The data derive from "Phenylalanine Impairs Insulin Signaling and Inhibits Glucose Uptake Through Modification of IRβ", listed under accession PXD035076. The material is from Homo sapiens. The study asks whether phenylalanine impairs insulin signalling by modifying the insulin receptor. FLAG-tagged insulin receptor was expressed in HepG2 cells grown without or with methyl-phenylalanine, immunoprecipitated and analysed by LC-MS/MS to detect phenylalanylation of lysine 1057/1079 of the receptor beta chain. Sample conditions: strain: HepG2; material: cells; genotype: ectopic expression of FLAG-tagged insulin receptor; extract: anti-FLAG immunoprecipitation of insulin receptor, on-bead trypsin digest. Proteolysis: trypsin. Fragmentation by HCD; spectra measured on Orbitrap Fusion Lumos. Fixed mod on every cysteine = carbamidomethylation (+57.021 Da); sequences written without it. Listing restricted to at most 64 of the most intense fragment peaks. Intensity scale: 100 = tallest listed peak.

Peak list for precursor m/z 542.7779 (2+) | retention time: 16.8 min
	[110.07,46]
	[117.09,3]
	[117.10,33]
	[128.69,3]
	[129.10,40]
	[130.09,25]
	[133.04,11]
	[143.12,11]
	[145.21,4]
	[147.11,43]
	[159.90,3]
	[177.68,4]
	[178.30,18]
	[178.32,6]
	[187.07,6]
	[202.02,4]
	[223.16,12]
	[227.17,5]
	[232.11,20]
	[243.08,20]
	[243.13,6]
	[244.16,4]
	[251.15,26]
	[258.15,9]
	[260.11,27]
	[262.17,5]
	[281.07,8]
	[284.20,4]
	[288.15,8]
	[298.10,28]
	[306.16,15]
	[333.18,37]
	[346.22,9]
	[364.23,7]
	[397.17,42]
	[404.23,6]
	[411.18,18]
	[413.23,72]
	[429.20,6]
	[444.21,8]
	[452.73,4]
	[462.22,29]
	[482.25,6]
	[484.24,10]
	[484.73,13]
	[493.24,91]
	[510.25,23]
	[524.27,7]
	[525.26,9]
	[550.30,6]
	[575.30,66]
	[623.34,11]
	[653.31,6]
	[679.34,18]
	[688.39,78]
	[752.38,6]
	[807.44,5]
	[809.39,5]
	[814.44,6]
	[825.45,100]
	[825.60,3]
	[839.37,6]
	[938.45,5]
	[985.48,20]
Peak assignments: y1+ +K 147.11 | y3+ +GE 333.18 | y4+ +E 462.22 | y5+ +L 575.30 | y6+ +L 688.39 | y7+ +H 825.45 | y7++ 413.23 | y8+ +C 985.48 | y8++ 493.24 | b2+ +VC 260.11 | b3+ +H 397.17 | b4+ +L 510.25 | b5+ +L 623.34 | b6+ +E 752.38 | b7+ +G 809.39 | y1-H2O+ 129.10 | y1-NH3+ 130.09 | y2-H2O+ 258.15 | y4-H2O+ 444.21 | y7-H2O+ 807.44 | y7-H2O++ 404.23 | y8-H2O++ 484.24 | y8-NH3++ 484.73 | a2+ 232.11 | a4+ 482.25 | EG internal 187.07 | HL-CO internal 223.16 | LL internal 227.17 | LE internal 243.13 | HL internal 251.15 | CH internal 298.10 | HLL internal 364.23 | CHL internal 411.18 | LEGE internal 429.20 | CHLL internal 524.27 | imm. H 110.07 | imm. C(cam) 133.04
ID: VCHLLEGEK
ID confidence: very high, 99%
Alternatives: none close
Modified residues: only the fixed ones; Theoretical neutral mass: 1083.5383 Da; Explained intensity: 81%; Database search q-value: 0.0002; Protein: Insulin receptor (INSR, P06213); Location: 338-346; Observed mass: 1083.541 Da